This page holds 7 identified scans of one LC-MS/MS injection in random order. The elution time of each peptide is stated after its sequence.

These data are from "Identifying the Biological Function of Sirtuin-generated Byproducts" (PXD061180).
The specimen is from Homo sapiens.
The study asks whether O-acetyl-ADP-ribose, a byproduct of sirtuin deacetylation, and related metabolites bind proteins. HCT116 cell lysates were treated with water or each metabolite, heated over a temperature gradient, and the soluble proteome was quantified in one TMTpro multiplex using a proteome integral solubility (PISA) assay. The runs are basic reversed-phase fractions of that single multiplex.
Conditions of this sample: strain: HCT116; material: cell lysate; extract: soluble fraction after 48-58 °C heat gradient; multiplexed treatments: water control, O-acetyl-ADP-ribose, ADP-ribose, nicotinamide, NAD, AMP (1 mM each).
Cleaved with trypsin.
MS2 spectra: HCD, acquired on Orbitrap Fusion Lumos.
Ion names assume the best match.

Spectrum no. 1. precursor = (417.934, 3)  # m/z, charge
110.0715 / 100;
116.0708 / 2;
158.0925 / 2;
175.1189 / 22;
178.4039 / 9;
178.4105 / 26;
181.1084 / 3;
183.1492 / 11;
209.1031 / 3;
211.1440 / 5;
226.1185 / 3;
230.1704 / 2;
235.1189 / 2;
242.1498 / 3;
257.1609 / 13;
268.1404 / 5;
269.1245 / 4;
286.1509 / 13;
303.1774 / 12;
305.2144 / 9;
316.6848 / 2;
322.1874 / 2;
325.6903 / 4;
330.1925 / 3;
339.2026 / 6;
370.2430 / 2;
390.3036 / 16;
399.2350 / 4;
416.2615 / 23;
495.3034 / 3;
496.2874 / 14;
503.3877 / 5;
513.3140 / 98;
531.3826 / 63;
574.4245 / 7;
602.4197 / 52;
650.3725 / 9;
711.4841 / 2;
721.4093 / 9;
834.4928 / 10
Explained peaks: 175.12 y1+ +R | 303.18 y2+ +Q | 416.26 y3+ +L | 513.31 y4+ +P | 257.16 y4++ | 650.37 y5+ +H | 325.69 y5++ | 721.41 y6+ +A | 834.49 y7+ +L | 531.38 b2+ +(tmtpro)-LL | 602.42 b3+ +A | 370.24 b4++ +H | 158.09 y1-NH3+ | 286.15 y2-NH3+ | 399.24 y3-NH3+ | 495.30 y4-H2O+ | 496.29 y4-NH3+ | 390.30 a1+ | 503.39 a2+ | 574.42 a3+ | 181.11 AH-CO internal | 183.15 PL-CO internal | 209.10 AH internal | 211.14 PL internal | 235.12 HP internal | 242.15 LQ internal | 322.19 LAH internal | 339.20 PLQ internal | 110.07 H immonium | 305.21 whole tag
Possible identities:
#1 (tmtpro)-LLAHPLQR | 99%
Recorded at 21.5 min

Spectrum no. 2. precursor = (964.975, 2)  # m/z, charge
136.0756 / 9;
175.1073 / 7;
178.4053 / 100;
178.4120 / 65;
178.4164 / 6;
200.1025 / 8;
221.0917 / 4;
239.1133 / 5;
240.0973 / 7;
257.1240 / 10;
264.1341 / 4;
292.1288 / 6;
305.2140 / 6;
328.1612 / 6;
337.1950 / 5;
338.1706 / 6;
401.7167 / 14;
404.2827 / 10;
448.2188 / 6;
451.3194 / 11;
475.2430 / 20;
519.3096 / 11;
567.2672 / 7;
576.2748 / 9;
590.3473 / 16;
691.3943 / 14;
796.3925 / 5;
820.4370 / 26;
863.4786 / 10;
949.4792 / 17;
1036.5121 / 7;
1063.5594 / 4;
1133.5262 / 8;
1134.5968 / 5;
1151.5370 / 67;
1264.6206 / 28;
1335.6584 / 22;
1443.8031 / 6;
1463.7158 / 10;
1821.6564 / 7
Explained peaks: 175.11 y2+ +GV | 338.17 y3+ +Y | 404.28 b1+ +(tmtpro)-V | 519.31 b2+ +D | 590.35 b3+ +A | 691.39 b4+ +T | 820.44 b5+ +E | 949.48 b6+ +E | 1036.51 b7+ +S | 1151.54 b8+ +D | 1264.62 b9+ +L | 1335.66 b10+ +A | 1463.72 b11+ +Q | 448.22 y4-H2O+ | 1133.53 b8-H2O+ | 200.10 AQ internal | 221.09 YG internal | 257.12 QQ internal | 264.13 QY-CO internal | 292.13 QY internal | 328.16 AQQ internal | 136.08 Y immonium | 305.21 whole tag
Possible identities:
#1 (tmtpro)-VDATEESDLAQQYGV | 99%
Recorded at 48.6 min

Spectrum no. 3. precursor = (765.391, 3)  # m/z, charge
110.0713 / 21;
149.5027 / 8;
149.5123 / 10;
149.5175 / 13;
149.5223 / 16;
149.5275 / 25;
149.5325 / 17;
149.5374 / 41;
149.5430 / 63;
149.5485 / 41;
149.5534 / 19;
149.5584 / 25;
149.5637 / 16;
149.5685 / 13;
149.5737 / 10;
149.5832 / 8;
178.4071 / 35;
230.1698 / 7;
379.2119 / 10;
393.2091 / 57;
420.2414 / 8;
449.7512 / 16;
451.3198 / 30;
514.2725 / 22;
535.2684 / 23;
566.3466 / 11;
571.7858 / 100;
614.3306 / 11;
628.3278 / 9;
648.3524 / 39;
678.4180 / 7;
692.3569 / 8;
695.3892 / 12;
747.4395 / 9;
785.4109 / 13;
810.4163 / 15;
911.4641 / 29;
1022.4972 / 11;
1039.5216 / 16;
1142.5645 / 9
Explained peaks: 451.32 y1+ +K(tmtpro) | 566.35 y2+ +D | 695.39 y3+ +E | 810.42 y4+ +D | 911.46 y5+ +T | 1039.52 y6+ +Q | 420.24 b1+ +(tmtpro)-N(deam) | 535.27 b2+ +D | 648.35 b3+ +L | 785.41 b4+ +H | 393.21 b4++ | 449.75 b5++ +L | 514.27 b6++ +E | 1142.56 b7+ +D | 571.79 b7++ | 628.33 b8++ +I | 692.36 b9++ +Q | 1022.50 y6-NH3+ | 110.07 H immonium
Possible identities:
#1 (tmtpro)-N(deam)DLHLEDIQTDEDK(tmtpro) | 99%
Recorded at 32.4 min

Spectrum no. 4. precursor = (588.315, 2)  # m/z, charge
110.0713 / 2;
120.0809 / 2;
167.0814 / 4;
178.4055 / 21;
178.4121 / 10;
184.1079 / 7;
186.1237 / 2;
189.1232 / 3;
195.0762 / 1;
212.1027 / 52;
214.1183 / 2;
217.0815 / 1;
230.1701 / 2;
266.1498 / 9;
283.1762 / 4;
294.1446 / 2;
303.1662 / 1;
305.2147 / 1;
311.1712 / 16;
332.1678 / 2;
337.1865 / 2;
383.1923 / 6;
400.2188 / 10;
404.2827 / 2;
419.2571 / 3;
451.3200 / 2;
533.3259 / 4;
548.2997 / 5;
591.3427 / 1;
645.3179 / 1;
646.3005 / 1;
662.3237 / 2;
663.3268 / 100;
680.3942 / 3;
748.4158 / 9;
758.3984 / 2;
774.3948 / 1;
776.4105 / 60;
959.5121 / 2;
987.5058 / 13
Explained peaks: 189.12 y2+ +VA | 303.17 y3+ +N | 400.22 y4+ +P | 419.26 b1+ +(tmtpro)-N | 548.30 b2+ +E | 663.33 b3+ +D | 776.41 b4+ +I | 987.51 b6+ +PN | 383.19 y4-NH3+ | 645.32 b3-H2O+ | 646.30 b3-NH3+ | 758.40 b4-H2O+ | 748.42 a4+ | 959.51 a6+ | 184.11 PN-CO internal | 186.12 NV-CO internal | 212.10 PN internal | 214.12 NV internal | 311.17 PNV internal | 305.21 whole tag
Possible identities:
#1 (tmtpro)-NEDIPNVA | 99%
Recorded at 23.3 min

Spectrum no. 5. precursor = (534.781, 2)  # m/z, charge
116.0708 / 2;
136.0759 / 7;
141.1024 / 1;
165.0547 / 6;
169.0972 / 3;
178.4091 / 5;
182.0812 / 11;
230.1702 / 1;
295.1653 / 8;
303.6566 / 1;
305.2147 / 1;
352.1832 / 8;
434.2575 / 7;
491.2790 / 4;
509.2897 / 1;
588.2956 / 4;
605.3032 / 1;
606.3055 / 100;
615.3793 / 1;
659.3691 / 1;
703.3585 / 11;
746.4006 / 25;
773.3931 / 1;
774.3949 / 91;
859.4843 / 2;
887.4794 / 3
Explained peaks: 182.08 y1+ +Y | 295.17 y2+ +I | 434.26 b1+ +(tmtpro)-E | 491.28 b2+ +G | 606.31 b3+ +D | 703.36 b4+ +P | 774.39 b5+ +A | 887.48 b6+ +I | 588.30 b3-H2O+ | 746.40 a5+ | 859.48 a6+ | 141.10 PA-CO internal | 169.10 PA internal | 136.08 Y immonium | 305.21 whole tag
Possible identities:
#1 (tmtpro)-EGDPAIY | 99%
Recorded at 21.1 min

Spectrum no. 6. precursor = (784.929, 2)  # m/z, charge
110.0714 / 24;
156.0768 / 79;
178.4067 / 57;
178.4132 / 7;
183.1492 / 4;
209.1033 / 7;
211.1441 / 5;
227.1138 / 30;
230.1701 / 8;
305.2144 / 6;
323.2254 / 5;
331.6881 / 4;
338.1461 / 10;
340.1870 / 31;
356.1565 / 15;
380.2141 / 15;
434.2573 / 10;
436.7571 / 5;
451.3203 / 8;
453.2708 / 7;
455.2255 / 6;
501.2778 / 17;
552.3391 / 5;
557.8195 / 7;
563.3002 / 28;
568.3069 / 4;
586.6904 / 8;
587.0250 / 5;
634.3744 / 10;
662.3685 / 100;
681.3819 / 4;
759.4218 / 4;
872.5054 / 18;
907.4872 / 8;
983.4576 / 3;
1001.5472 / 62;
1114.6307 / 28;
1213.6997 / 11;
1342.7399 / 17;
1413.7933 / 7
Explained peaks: 156.08 y1+ +H | 227.11 y2+ +A | 356.16 y3+ +E | 455.23 y4+ +V | 568.31 y5+ +L | 907.49 y8+ +PLE | 434.26 b1+ +(tmtpro)-E | 563.30 b2+ +E | 662.37 b3+ +V | 759.42 b4+ +P | 872.51 b5+ +L | 1001.55 b6+ +E | 1114.63 b7+ +L | 1213.70 b8+ +V | 1342.74 b9+ +E | 209.10 y2-H2O+ | 338.15 y3-H2O+ | 634.37 a3+ | 183.15 PL-CO internal | 211.14 PL internal | 340.19 PLE internal | 453.27 PLEL internal | 552.34 PLELV internal | 681.38 PLELVE internal | 110.07 H immonium | 305.21 whole tag
Possible identities:
#1 (tmtpro)-EEVPLELVEAH | 99%
Recorded at 61.0 min

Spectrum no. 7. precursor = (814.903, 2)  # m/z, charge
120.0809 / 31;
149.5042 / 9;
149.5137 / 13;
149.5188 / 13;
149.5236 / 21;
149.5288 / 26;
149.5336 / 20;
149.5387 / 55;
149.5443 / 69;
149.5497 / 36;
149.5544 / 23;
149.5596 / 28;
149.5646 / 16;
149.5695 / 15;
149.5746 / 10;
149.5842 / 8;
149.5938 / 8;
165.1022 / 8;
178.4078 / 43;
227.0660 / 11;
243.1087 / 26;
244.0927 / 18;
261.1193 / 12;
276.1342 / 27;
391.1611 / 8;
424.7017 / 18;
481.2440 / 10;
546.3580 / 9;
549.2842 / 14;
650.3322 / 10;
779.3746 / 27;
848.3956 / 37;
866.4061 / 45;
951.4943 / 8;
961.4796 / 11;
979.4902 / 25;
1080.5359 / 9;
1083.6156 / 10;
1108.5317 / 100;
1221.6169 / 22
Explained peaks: 261.12 y2+ +QN | 549.28 b2+ +(tmtpro)-ED | 650.33 b3+ +T | 779.37 b4+ +E | 866.41 b5+ +S | 979.49 b6+ +L | 1108.53 b7+ +E | 1221.62 b8+ +I | 243.11 y2-H2O+ | 244.09 y2-NH3+ | 391.16 y3-NH3+ | 848.40 b5-H2O+ | 961.48 b6-H2O+ | 951.49 a6+ | 1080.54 a7+ | 276.13 FQ internal | 120.08 F immonium
Possible identities:
#1 (tmtpro)-EDTESLEIFQN | 99%
Recorded at 54.7 min